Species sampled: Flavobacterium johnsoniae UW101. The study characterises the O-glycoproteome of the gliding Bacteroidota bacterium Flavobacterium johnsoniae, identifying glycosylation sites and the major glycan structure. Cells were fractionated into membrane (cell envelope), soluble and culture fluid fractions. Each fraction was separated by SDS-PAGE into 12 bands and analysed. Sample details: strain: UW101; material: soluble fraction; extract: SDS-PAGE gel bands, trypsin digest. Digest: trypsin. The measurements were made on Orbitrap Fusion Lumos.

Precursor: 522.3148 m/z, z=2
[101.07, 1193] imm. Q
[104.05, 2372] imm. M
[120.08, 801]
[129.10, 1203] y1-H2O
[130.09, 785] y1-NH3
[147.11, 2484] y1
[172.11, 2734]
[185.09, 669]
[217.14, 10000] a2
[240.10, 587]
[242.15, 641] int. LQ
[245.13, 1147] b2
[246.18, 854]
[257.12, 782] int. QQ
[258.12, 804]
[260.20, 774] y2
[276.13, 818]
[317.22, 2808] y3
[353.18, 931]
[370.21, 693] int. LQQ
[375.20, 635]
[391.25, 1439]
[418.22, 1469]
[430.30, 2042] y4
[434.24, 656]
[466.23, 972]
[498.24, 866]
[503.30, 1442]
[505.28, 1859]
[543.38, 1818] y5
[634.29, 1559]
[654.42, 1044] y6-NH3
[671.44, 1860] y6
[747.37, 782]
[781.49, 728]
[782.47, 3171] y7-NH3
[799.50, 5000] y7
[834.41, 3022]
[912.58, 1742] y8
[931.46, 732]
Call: MLQQLLGLK, 99%
Elemental formula: C47H86N12O12S
Error: -5.6 ppm
Matched intensity: 63%
Protein match: Crossover junction endodeoxyribonuclease RuvC (ruvC, A5FK62)
Neutral mass: 1042.615 Da
Residues whose order the peaks leave open: none